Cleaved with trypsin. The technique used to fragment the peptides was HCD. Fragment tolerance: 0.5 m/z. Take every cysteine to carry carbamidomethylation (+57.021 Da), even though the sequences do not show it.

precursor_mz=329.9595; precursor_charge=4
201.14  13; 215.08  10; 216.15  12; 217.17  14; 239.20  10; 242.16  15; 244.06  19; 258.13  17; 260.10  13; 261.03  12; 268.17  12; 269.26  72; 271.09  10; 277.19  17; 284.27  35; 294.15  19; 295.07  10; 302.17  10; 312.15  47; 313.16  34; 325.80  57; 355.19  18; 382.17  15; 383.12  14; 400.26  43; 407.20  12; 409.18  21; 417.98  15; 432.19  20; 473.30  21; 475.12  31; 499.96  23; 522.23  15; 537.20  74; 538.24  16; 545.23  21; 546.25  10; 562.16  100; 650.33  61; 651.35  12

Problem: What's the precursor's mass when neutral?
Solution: Subtract 1.00728 from the m/z and multiply the result by 4: 1315.809 Da.

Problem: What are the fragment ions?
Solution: 244.06: y_2 | 400.26: y_3 | 537.20: y_4 | 650.33: y_5 | 417.98: y_7²⁺ | 284.27: b_3 | 355.19: b_4 | 538.24: y_4 M+1 | 651.35: y_5 M+1

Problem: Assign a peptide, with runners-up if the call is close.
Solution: LGIAQAILHRPK
ID confidence: 0.99

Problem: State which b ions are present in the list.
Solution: b3 and b4.